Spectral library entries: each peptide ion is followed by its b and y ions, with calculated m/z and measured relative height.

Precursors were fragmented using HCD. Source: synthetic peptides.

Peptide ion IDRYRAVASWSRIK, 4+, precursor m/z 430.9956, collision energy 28
147.113 ... 30 = y1
229.118 ... 7 = b2
252.169 ... 6 = y4 2+
260.197 ... 5 = y2
292.168 ... 2 = b7 3+
345.208 ... 6 = y5 2+
352.696 ... 7 = b5 2+
388.214 ... 3 = b6 2+
388.724 ... 8 = y6 2+
406.884 ... 4 = b10 3+
416.298 ... 12 = y3
424.243 ... 6 = y7 2+
437.748 ... 16 = b7 2+
446.254 ... 2 = y11 3+
473.267 ... 43 = b8 2+
473.777 ... 22 = y8 2+
487.928 ... 72 = b12 3+
498.288 ... 12 = y12 3+
503.330 ... 70 = y4
509.296 ... 4 = y9 2+
516.783 ... 100 = b9 2+
525.623 ... 28 = b13 3+
536.630 ... 3 = y13 3+
609.823 ... 12 = b10 2+
689.409 ... 10 = y5
776.441 ... 2 = y6
847.478 ... 2 = y7

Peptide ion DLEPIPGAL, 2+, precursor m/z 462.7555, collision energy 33
132.102 ... 93 = y1
203.139 ... 19 = y2
229.118 ... 41 = b2
260.160 ... 6 = y3
357.213 ... 100 = y4
358.161 ... 14 = b3
455.214 ... 16 = b4
470.297 ... 4 = y5
567.350 ... 6 = y6
568.298 ... 9 = b5
722.372 ... 3 = b7
793.409 ... 8 = b8

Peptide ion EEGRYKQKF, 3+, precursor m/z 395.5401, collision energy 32
166.086 ... 100 = y1
294.181 ... 46 = y2
463.764 ... 71 = y7 2+
510.267 ... 65 = b8 2+
528.285 ... 29 = y8 2+
635.278 ... 19 = b5
891.432 ... 21 = b7

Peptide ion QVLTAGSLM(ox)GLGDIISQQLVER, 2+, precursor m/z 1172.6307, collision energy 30
175.119 ... 27 = y1
228.134 ... 77 = b2
304.162 ... 36 = y2
341.218 ... 36 = b3
403.230 ... 29 = y3
442.266 ... 22 = b4
513.303 ... 8 = b5
516.314 ... 29 = y4
570.325 ... 9 = b6
644.373 ... 22 = y5
657.357 ... 11 = b7
770.441 ... 7 = b8
772.431 ... 24 = y6
859.463 ... 90 = y7
972.547 ... 50 = y8
974.498 ... 14 = b10
1085.631 ... 32 = y9
1087.582 ... 16 = b11
1200.658 ... 14 = y10
1257.680 ... 100 = y11
1370.764 ... 19 = y12
1427.785 ... 74 = y13
1574.821 ... 36 = y14
1687.905 ... 11 = y15
1774.937 ... 9 = y16
1831.958 ... 15 = y17

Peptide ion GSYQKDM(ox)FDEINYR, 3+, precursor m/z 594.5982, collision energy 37
145.061 ... 25 = b2
175.119 ... 48 = y1
308.124 ... 3 = b3
338.182 ... 30 = y2
340.156 ... 2 = b6 2+
452.225 ... 82 = y3
564.278 ... 2 = b5
565.309 ... 79 = y4
673.806 ... 16 = y10 2+
679.305 ... 12 = b6
694.352 ... 100 = y5
809.379 ... 64 = y6
819.367 ... 4 = y12 2+
826.340 ... 6 = b7
956.447 ... 30 = y7
1088.435 ... 2 = b9
1103.483 ... 6 = y8
1218.510 ... 9 = y9

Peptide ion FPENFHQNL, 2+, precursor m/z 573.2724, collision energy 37
132.102 ... 63 = y1
245.128 ... 70 = b2
246.145 ... 44 = y2
374.203 ... 26 = y3
450.704 ... 21 = b7 2+
488.214 ... 81 = b4
499.738 ... 43 = y8 2+
511.262 ... 100 = y4
658.331 ... 28 = y5
772.374 ... 95 = y6
901.416 ... 66 = y7
998.469 ... 46 = y8

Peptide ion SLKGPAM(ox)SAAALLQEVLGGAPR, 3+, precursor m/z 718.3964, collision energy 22
272.172 ... 63 = y2
343.209 ... 23 = y3
400.230 ... 33 = y4
457.252 ... 100 = y5
463.756 ... 7 = y9 2+
465.739 ... 8 = b10 2+
501.258 ... 13 = b11 2+
520.298 ... 11 = y10 2+
557.800 ... 33 = b12 2+
570.336 ... 45 = y6
614.342 ... 25 = b13 2+
669.404 ... 28 = y7
678.371 ... 17 = b14 2+
742.893 ... 43 = b15 2+
792.427 ... 50 = b16 2+
798.447 ... 31 = y8
848.969 ... 35 = b17 2+
877.479 ... 23 = b18 2+
905.990 ... 12 = b19 2+
926.505 ... 36 = y9
941.509 ... 29 = b20 2+
1001.508 ... 10 = b11
1039.589 ... 13 = y10
1114.593 ... 10 = b12
1227.677 ... 10 = b13

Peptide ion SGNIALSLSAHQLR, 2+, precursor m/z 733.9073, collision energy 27
145.061 ... 2 = b2
175.119 ... 9 = y1
259.104 ... 41 = b3
288.203 ... 6 = y2
372.188 ... 23 = b4
416.262 ... 11 = y3
443.225 ... 32 = b5
456.257 ... 3 = y8 2+
512.799 ... 8 = y9 2+
548.317 ... 20 = y10 2+
553.320 ... 20 = y4
556.309 ... 16 = b6
604.859 ... 12 = y11 2+
624.358 ... 19 = y5
643.341 ... 5 = b7
661.881 ... 8 = y12 2+
690.391 ... 4 = y13 2+
711.390 ... 54 = y6
756.425 ... 3 = b8
824.474 ... 32 = y7
843.457 ... 3 = b9
911.506 ... 100 = y8
914.494 ... 1 = b10
1024.590 ... 72 = y9
1051.553 ... 5 = b11
1095.627 ... 75 = y10
1179.612 ... 3 = b12
1208.711 ... 4 = y11
1292.696 ... 5 = b13

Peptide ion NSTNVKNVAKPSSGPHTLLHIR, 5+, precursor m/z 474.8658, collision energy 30
175.119 ... 16 = y1
202.082 ... 9 = b2
288.203 ... 11 = y2
329.535 ... 7 = y8 3+
376.742 ... 7 = y6 2+
425.262 ... 24 = y3
438.914 ... 63 = y12 3+
481.612 ... 6 = y13 3+
522.309 ... 8 = y9 2+
538.346 ... 23 = y4
565.825 ... 13 = y10 2+
576.329 ... 21 = y16 3+
609.341 ... 28 = y11 2+
619.027 ... 12 = y17 3+
649.353 ... 19 = b19 3+
651.430 ... 13 = y5
652.050 ... 7 = y18 3+
657.867 ... 100 = y12 2+
721.915 ... 11 = y13 2+
752.478 ... 17 = y6

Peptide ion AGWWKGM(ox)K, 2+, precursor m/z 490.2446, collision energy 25
129.066 ... 9 = b2
147.113 ... 18 = y1
294.148 ... 4 = y2
315.145 ... 34 = b3
333.176 ... 4 = y5 2+
351.170 ... 35 = y3
426.215 ... 100 = y6 2+
454.726 ... 99 = y7 2+
479.265 ... 39 = y4
501.224 ... 12 = b4
629.319 ... 3 = b5
665.344 ... 78 = y5
686.341 ... 4 = b6
833.376 ... 14 = b7
851.423 ... 19 = y6
908.445 ... 5 = y7

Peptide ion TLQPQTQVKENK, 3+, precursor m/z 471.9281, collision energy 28
131.081 ... 1 = y2 2+
147.113 ... 4 = y1
215.139 ... 21 = b2
261.156 ... 6 = y2
343.198 ... 5 = b3
390.198 ... 2 = y3
423.738 ... 5 = y7 2+
487.767 ... 4 = y8 2+
518.293 ... 2 = y4
536.293 ... 100 = y9 2+
600.323 ... 14 = y10 2+
617.362 ... 3 = y5
846.468 ... 7 = y7
974.527 ... 2 = y8

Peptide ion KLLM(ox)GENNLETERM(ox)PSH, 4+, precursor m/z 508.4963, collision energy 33
156.077 ... 100 = y1
242.186 ... 11 = b2
243.109 ... 17 = y2
251.657 ... 4 = b4 2+
280.167 ... 1 = b5 2+
322.153 ... 3 = y5 2+
340.162 ... 7 = y3
355.270 ... 16 = b3
386.674 ... 2 = y6 2+
401.710 ... 1 = b7 2+
437.198 ... 17 = y7 2+
458.731 ... 2 = b8 2+
487.197 ... 1 = y4
501.719 ... 23 = y8 2+
502.306 ... 4 = b4
558.261 ... 9 = y9 2+
615.283 ... 3 = y10 2+
630.319 ... 14 = b11 2+
643.298 ... 1 = y5
672.304 ... 2 = y11 2+
688.370 ... 4 = b6
772.341 ... 1 = y6
802.413 ... 3 = b7
873.388 ... 2 = y7
916.456 ... 5 = b8
938.451 ... 1 = b16 2+
1002.431 ... 1 = y8